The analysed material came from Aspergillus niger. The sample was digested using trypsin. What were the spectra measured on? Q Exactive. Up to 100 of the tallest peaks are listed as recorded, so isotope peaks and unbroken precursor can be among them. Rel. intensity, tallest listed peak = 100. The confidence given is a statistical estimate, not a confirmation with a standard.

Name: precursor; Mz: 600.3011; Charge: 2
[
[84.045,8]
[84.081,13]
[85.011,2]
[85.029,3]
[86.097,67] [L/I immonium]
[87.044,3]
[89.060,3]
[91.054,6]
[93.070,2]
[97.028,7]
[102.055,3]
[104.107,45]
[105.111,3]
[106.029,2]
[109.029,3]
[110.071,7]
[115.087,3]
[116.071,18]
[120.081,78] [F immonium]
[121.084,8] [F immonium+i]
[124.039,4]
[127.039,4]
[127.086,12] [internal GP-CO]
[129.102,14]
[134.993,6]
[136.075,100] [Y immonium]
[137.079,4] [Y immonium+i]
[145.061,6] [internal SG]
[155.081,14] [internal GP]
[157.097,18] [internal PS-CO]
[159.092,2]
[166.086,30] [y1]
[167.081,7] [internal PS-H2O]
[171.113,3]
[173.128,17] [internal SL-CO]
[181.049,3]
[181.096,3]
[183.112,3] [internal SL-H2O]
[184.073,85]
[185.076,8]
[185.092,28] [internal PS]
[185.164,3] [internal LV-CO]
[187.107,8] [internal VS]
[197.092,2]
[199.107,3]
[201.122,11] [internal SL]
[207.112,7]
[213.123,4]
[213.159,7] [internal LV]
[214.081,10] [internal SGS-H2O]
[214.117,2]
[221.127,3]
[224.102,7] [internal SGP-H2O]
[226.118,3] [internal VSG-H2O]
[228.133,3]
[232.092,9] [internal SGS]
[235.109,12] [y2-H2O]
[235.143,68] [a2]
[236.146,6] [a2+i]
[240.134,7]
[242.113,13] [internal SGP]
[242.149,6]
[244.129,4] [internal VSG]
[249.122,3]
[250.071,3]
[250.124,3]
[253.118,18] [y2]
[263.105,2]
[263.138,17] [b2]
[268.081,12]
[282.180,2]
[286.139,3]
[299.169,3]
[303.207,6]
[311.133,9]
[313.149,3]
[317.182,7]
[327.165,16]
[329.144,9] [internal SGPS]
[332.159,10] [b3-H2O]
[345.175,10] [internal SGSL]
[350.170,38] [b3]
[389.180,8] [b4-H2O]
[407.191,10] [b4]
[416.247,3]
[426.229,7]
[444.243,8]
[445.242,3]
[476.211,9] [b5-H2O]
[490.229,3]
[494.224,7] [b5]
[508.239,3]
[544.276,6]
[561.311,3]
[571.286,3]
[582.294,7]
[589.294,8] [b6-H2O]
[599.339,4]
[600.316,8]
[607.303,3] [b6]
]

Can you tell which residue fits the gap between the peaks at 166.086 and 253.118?
The spacing comes out at 87.032. That corresponds to serine (S), residue mass 87.032.

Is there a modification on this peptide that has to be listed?
No reportable modification.

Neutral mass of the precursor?
1198.588 Da, from (m/z − 1.00728) × 2.

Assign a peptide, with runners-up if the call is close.
YVSGSLVSGPSF (prob. 0.99)

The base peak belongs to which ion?
The m/z 136.075 peak is Y immonium, meaning the immonium ion of tyrosine.

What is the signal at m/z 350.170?
m/z 350.170 is b3: the first 3 residues (YVS), charge 1+.

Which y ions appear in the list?
y1 and y2.

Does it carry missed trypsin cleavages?
No missed cleavages.